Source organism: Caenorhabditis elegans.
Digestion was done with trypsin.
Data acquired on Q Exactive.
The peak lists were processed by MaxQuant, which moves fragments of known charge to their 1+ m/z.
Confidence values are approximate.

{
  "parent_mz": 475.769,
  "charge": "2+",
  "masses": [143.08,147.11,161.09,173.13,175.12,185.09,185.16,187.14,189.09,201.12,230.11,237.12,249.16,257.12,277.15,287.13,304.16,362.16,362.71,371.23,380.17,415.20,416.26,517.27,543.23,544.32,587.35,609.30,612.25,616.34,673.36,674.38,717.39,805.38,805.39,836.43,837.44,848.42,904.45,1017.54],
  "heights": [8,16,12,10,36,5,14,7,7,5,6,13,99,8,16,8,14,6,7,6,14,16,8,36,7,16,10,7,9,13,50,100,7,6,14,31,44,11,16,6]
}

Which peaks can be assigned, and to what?
147.11: y1 +K | 587.35: y5 | 674.38: y6 +S | 837.44: y7 +Y | 277.15: b2 +LY | 371.23: y3-NH3 | 249.16: a2 | 257.12: internal QQ | 287.13: internal SAQ | 415.20: internal SAQQ

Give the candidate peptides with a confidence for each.
LYSAQQLK - 0.95

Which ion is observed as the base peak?
At m/z 674.38 the ion is y6, which denotes the last 6 residues (SAQQLK), charge 1+.

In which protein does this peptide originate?
Serine/threonine-protein kinase SULU (kin-18, P46549), residues 624 to 631.

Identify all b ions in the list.
b2.

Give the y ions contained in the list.
y1, y5, y6 and y7.